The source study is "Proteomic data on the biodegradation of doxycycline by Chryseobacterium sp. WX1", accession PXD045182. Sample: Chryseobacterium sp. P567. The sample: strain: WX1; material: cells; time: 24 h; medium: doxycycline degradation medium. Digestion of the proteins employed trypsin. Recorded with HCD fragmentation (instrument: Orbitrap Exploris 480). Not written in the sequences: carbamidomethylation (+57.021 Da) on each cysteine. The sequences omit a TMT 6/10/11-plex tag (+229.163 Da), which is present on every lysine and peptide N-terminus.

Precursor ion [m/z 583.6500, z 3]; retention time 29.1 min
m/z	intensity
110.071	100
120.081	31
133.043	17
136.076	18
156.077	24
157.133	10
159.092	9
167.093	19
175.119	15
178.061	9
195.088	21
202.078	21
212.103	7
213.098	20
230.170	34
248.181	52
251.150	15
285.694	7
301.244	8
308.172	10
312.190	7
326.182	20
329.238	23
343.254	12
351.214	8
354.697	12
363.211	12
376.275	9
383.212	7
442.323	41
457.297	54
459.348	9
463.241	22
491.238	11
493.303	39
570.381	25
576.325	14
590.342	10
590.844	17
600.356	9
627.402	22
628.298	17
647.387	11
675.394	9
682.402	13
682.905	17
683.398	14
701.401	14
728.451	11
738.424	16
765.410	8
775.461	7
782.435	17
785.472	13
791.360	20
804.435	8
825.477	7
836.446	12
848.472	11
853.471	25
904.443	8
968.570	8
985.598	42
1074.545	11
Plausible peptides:
  VIQGTGCEVIHLGH (99%)
Elemental formula: C73[13C]4H126N21[15N]O22S
Precursor mass error: +2.3 ppm
Intensity explained: 39%
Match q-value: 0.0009
Measured neutral mass: 1747.928 Da
Peptide ends: one end was not made by the enzyme
Order not fixed by the main ion series: none
Peak labels: imm. H 110.071, imm. C(cam) 133.043, y1 156.077, y2-18 195.088, y2 213.098, cleaved tag 230.170, a1 301.244, y3-18 308.172, y3 326.182, b1 329.238, b2 442.323, y4 463.241, b3 570.381, y5 576.325, b4 627.402, y6 675.394, b5 728.451, b6 785.472, y7 804.435, b8 1074.545